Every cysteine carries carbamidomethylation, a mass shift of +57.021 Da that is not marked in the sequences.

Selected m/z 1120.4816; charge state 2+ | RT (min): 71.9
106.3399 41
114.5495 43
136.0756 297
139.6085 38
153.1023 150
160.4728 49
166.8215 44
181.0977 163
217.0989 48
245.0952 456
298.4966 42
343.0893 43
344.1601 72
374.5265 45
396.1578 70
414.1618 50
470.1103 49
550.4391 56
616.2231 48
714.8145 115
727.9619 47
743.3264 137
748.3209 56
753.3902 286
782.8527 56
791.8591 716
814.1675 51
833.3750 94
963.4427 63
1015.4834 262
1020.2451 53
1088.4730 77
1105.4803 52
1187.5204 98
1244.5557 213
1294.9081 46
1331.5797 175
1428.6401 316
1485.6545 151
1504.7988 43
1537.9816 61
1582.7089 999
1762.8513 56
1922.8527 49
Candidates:
1) YSYPM[Oxidation]PGPSGGDFDTYSNIR | 0.90
Modifications: oxidation on M5
Elemental formula: C99H138N24O34S
Error: -1.9 ppm
Intensity explained: 73%
Neutral mass: 2238.949 Da
Peak assignments:
106.3399 41 ?
114.5495 43 ?
136.0756 297 imm Y
139.6085 38 ?
153.1023 150 ?
160.4728 49 ?
166.8215 44 ?
181.0977 163 ?
217.0989 48 internal-PM[Oxidation]-CO
245.0952 456 internal-PM[Oxidation]
298.4966 42 ?
343.0893 43 ?
344.1601 72 ?
374.5265 45 ?
396.1578 70 b3-H2O
414.1618 50 b3
470.1103 49 ?
550.4391 56 ?
616.2231 48 ?
714.8145 115 y13^2
727.9619 47 ?
743.3264 137 y14^2
748.3209 56 ?
753.3902 286 y6
782.8527 56 y15-H2O^2
791.8591 716 y15^2
814.1675 51 ?
833.3750 94 ?
963.4427 63 ?
1015.4834 262 y8
1020.2451 53 ?
1088.4730 77 ?
1105.4803 52 ?
1187.5204 98 y10
1244.5557 213 y11
1294.9081 46 ?
1331.5797 175 y12
1428.6401 316 y13
1485.6545 151 y14
1504.7988 43 ?
1537.9816 61 ?
1582.7089 999 y15
1762.8513 56 ?
1922.8527 49 ?

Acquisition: The sample was taken from Homo sapiens. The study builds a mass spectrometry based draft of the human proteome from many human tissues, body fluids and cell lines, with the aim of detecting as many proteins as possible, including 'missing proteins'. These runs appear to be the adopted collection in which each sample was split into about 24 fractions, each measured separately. Fragmentation was done with HCD.